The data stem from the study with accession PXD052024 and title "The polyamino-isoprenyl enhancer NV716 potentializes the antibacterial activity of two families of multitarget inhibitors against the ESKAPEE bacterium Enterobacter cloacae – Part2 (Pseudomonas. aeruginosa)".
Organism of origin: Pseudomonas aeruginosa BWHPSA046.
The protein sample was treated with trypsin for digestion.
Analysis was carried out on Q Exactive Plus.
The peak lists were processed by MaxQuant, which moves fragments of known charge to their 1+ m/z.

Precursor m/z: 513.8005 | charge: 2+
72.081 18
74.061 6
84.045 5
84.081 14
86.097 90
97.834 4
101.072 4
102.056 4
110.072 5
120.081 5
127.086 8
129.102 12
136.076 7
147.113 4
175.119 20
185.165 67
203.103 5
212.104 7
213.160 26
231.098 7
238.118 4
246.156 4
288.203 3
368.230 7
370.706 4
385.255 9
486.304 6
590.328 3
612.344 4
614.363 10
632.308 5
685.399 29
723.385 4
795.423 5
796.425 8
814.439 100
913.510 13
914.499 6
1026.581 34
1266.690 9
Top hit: IVEAQTPIR
Confidence in the match: 99%
Modifications: none | Molecular formula: C45H79N13O14 | Monoisotopic mass: 1025.5869 Da | Error: -0.5 ppm | Share of listed intensity explained: 73% | Precursor neutral mass: 1025.586 Da
Peak assignments: Imm-V at 72.081, Imm-T at 74.061, Imm-E-H2O at 84.045, Imm-L/I at 86.097, Imm-Q at 101.072, Imm-E at 102.056, y1 at 175.119, a2 at 185.165, b2 at 213.160, y2 at 288.203, y3-NH3 at 368.230, y3 at 385.255, y4 at 486.304, y5 at 614.363, y6 at 685.399, y7-H2O at 796.425, y7 at 814.439, y8 at 913.510